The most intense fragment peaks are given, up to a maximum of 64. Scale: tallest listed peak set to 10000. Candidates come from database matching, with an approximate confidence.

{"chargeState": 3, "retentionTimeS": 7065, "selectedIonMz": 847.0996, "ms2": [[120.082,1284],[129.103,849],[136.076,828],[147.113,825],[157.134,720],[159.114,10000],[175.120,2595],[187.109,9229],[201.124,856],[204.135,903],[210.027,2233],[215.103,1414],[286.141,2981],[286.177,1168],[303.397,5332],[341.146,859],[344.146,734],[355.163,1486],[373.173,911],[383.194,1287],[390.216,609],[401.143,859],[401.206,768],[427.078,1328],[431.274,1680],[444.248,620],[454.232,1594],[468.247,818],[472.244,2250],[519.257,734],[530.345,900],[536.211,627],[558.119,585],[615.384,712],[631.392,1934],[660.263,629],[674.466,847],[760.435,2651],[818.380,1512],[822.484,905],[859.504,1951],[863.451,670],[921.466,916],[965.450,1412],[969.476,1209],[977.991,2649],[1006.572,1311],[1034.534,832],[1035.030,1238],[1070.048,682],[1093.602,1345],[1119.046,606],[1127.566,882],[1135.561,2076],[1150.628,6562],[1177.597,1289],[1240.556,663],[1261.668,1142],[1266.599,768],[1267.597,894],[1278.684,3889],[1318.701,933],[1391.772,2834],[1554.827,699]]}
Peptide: SVVDAINDNGYLQGSFVETVQKR - very strong
Formula: C110H175N31O38 | Calculated monoisotopic mass: 2538.2714 Da | Error: +2.2 ppm | Intensity explained: 69% | Cleavages seen: 18 of 22 | Protein match: Malate dehydrogenase (Mdh1, Q8MQS7) | Organism: Drosophila melanogaster | Residues whose order the peaks leave open: S1-V2, N7-D8, N9-G10, Q21-K22
Fragment assignments: imm F at 120.082; imm Y at 136.076; a2 at 159.114; y1 at 175.120; b2 at 187.109; int TV at 201.124; int VD at 215.103; int VDA at 286.141; b3 at 286.177; b4-18 at 383.194; int NDNG at 401.143; b4 at 401.206; y3 at 431.274; a5 at 444.248; b5-18 at 454.232; b5 at 472.244; y4 at 530.345; y5 at 631.392; y6 at 760.435; y7 at 859.504; y15^2 at 863.451; y17-17^2 at 969.476; y17^2 at 977.991; y8 at 1006.572; y18^2 at 1034.534; y18^2 iso1 at 1035.030; y19^2 at 1070.048; y9 at 1093.602; y20-17^2 at 1119.046; y20^2 at 1127.566; y10 at 1150.628; y11-17 at 1261.668; y11 at 1278.684; y12 at 1391.772; y13 at 1554.827

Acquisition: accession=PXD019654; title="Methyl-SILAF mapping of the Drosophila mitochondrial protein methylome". The specimen is from Drosophila melanogaster. Protein digestion was performed with trypsin. Dissociation method: HCD.